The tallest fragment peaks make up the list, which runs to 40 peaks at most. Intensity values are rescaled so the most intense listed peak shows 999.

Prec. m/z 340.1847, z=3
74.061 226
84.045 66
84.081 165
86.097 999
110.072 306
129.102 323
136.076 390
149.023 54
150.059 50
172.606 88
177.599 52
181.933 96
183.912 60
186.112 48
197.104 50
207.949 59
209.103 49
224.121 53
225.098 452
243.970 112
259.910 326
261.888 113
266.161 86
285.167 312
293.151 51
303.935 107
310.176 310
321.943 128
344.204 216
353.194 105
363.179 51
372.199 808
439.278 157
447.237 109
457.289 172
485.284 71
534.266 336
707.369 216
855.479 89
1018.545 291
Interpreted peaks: Q-17 immonium (84.045), K-17 immonium (84.081), L/I immonium (86.097), H immonium (110.072), Y immonium (136.076), b3-18(2+) (177.599), int SH-28 (197.104), y3(2+) (224.121), int SH (225.098), int HK (266.161), b2 (285.167), y2-17 (293.151), y2 (310.176), a3 (344.204), int SHK (353.194), b3 (372.199), y3 (447.237), a4 (457.289), b4 (485.284), y4 (534.266), precursor (1018.545)
Leading candidate: RQSISHKY [secure]
Modified residues: none | Error: -3.2 ppm | Bond coverage: 5 of 7 | Protein: Dymeclin (DYM, Q7RTS9) | Protein positions: 194-201

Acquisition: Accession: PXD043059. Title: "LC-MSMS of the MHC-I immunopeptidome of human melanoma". The sample is from Homo sapiens. The sample: extract: MHC class I immunoprecipitated peptides. The peptides were measured without protease digestion. Mass spectrometer used: orbitrap.